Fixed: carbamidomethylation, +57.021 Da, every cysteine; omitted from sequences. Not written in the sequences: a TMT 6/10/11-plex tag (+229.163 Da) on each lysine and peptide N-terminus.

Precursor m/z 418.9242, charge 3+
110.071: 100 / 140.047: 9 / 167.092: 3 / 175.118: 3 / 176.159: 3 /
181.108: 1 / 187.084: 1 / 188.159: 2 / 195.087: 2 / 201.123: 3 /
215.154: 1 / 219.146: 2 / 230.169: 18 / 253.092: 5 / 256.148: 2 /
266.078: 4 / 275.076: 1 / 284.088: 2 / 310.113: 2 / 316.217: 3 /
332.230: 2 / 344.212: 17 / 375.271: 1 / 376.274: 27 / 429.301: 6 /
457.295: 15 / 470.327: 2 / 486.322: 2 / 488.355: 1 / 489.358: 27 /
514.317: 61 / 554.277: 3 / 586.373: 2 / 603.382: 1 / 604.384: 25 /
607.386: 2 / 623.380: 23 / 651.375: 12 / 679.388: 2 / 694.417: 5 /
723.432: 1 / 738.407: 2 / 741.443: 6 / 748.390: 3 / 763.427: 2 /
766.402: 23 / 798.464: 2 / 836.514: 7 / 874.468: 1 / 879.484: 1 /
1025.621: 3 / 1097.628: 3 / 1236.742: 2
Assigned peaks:
m/z 110.071: immonium H
m/z 514.317: b3
m/z 489.358: y2
m/z 376.274: y1
m/z 604.384: y3
m/z 623.380: a4
m/z 766.402: b5
m/z 230.169: cleaved tag
m/z 344.212: b1
m/z 457.295: b2
m/z 651.375: b4
m/z 429.301: a2
m/z 741.443: y4
m/z 253.092: internal HD
m/z 748.390: b5-H2O
m/z 167.092: internal GH-CO
m/z 316.217: a1
m/z 486.322: a3
m/z 195.087: internal GH
m/z 310.113: internal GHD
m/z 586.373: y3-H2O
m/z 798.464: y5
m/z 738.407: a5
m/z 879.484: b6
m/z 723.432: y4-H2O
Sequence: NLGHDLK
Certainty: very strong, 99%
PTMs: only the fixed ones
Elemental formula: C50[13C]8H97N13[15N]2O15
Mass error: +0.8 ppm
Explained intensity: 85%
Backbone bonds with an ion: 6 of 6
Precursor neutral mass: 1253.751 Da
Residues the ladder does not order: none

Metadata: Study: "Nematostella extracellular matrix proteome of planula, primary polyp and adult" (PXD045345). The biological source of the sample is Nematostella vectensis. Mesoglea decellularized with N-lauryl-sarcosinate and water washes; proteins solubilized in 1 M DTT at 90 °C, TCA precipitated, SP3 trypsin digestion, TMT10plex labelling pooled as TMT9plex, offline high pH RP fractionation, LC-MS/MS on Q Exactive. Experimental condition: material: decellularized mesoglea (extracellular matrix). Cleaved with trypsin. Instrument: Q Exactive.